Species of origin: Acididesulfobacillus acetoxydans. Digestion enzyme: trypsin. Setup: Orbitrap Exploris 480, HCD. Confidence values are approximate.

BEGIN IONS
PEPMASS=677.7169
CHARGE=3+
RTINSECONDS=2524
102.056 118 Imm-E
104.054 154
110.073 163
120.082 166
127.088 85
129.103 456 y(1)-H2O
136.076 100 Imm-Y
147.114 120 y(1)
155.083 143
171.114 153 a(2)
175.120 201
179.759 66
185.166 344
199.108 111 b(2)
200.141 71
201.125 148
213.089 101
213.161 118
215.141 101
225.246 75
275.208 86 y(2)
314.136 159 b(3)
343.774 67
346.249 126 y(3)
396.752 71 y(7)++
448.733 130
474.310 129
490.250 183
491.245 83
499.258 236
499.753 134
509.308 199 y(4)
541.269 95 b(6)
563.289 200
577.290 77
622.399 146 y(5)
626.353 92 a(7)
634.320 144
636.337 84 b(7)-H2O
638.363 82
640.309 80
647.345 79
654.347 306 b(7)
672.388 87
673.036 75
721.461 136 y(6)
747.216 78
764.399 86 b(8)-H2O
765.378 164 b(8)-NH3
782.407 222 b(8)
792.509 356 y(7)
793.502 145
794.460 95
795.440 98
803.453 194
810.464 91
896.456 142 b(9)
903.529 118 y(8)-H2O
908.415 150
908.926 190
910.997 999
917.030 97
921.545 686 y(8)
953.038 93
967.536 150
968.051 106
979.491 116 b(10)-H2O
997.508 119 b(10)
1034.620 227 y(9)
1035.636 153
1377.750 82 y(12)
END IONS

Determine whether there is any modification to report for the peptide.
Nope.

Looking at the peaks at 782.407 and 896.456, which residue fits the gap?
The gap equals 114.049 and corresponds to asparagine (N), which has a residue mass of 114.043.

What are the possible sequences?
TPDLGGIQNTIEAVLYAKK (fairly high) or PTDLGGIQNTIEAVLYAKK (very low)
Two adjacent residues could be the other way round.